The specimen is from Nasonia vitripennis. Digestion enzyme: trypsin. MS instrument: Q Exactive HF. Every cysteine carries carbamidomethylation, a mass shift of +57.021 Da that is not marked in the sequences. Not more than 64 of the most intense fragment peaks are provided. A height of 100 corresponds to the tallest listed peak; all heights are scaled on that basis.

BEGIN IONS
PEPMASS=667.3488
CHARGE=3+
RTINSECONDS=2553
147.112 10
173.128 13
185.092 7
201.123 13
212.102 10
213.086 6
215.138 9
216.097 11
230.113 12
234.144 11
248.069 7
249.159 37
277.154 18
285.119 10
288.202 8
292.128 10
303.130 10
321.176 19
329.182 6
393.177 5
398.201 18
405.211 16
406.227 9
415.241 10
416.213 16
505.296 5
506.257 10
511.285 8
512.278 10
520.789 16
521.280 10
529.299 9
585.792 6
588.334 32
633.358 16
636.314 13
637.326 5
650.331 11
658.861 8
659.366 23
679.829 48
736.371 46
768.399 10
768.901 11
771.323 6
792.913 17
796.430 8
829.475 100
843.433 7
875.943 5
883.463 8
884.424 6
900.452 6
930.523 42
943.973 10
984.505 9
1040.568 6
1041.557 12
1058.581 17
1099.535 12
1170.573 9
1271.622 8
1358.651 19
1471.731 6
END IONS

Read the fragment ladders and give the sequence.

A precursor at m/z 667.3488 with charge 3+ means a neutral mass of 1999.025 Da.

y series, C-terminal end first, starting from the mass of water plus a proton (19.018):
y1 147.112: +128.094 = K
y2 234.144: +87.032 = S
y3 321.176: +87.032 = S
y ion 588.334: +267.158 = an unresolved gap
y ion 659.366: +71.032 = A
y ion 796.430: +137.064 = H
y ion 883.463: +87.033 = S
y ion 984.505: +101.042 = T
y ion 1099.535: +115.030 = D
y ion 1170.573: +71.038 = A
y ion 1271.622: +101.049 = T
y ion 1358.651: +87.029 = S
y ion 1471.731: +113.080 = L/I
Taking the last y ion from MH+ leaves 528.30 = an unresolved gap

b series read N-terminus first; origin at a proton (1.007):
b2 201.123: +200.116 = perhaps L/I + S, or T + V (order unknown)
b4 416.213: +215.090 = perhaps N + T, or Q + S (order unknown)
b5 529.299: +113.086 = L/I

The steps fix <200.116><215.090>LLSTADTSHA<267.158>SSK, where a mass stands for residues that they leave open. L = Leu or Ile.

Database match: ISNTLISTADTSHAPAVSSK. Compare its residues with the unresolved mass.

IS accounts for the 200.116 gap (calc. 200.116).
NT accounts for the 215.090 gap (calc. 215.091).
PAV accounts for the 267.158 gap (calc. 267.158).
Calculated mass 1999.022 Da; observed 1999.025 Da.

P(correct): 0.99
Interpreted peaks:
* 147.112 = y1
* 173.128 = a2
* 201.123 = b2
* 215.138 = int. TL
* 216.097 = int. NT
* 234.144 = y2
* 285.119 = int. SNT-H2O
* 303.130 = int. SNT
* 321.176 = y3
* 329.182 = int. NTL
* 398.201 = b4-H2O
* 416.213 = b4
* 511.285 = b5-H2O
* 529.299 = b5
* 585.792 = y12 2+
* 588.334 = y6
* 636.314 = y13 2+
* 659.366 = y7
* 679.829 = y14 2+
* 736.371 = y15 2+
* 792.913 = y16 2+
* 796.430 = y8
* 843.433 = y17 2+
* 883.463 = y9
* 900.452 = y18 2+
* 943.973 = y19 2+
* 984.505 = y10
* 1099.535 = y11
* 1170.573 = y12
* 1271.622 = y13
* 1358.651 = y14
* 1471.731 = y15
Likely co-fragmented peptide: LYQTPVGAVATSK/2 at m/z 667.87, with b2 277.154, b3 405.211, y4 406.227, y5 505.296, b4 506.257, y7 633.358, y9 829.475, y10 930.523, y11 1058.581